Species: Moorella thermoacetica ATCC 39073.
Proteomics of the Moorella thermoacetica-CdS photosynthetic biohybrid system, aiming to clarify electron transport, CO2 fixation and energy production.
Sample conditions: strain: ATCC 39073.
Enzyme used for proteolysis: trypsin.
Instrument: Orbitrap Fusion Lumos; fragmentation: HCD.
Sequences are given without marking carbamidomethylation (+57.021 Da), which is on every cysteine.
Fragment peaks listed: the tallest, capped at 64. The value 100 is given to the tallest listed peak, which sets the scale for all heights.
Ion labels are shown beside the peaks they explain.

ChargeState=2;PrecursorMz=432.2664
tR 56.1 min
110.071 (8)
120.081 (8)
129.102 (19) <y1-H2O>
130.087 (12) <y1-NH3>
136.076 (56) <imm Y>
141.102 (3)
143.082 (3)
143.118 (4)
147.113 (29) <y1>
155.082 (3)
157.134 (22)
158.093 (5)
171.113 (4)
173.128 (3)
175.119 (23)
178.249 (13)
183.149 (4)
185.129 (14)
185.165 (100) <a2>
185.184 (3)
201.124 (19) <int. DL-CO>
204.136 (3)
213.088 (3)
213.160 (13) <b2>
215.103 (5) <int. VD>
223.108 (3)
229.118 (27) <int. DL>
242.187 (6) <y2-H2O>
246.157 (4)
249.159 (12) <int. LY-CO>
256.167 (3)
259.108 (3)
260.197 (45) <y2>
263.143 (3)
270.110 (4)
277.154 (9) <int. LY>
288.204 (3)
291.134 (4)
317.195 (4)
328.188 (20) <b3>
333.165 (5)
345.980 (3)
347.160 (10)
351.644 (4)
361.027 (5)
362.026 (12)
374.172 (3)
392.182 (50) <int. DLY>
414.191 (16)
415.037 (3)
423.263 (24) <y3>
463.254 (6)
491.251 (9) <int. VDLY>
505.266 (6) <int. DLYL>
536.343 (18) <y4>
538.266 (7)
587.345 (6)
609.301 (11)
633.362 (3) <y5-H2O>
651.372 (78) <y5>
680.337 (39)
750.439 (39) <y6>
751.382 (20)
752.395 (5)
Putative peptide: LVDLYLK
P(correct): 99%
Elemental formula: C42H70N8O11 | Theoretical neutral mass: 862.5164 Da | Error: +2.1 ppm | Share of listed intensity explained: 66% | Cleavages seen: 6 of 6 | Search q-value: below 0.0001 | Order taken from the database: none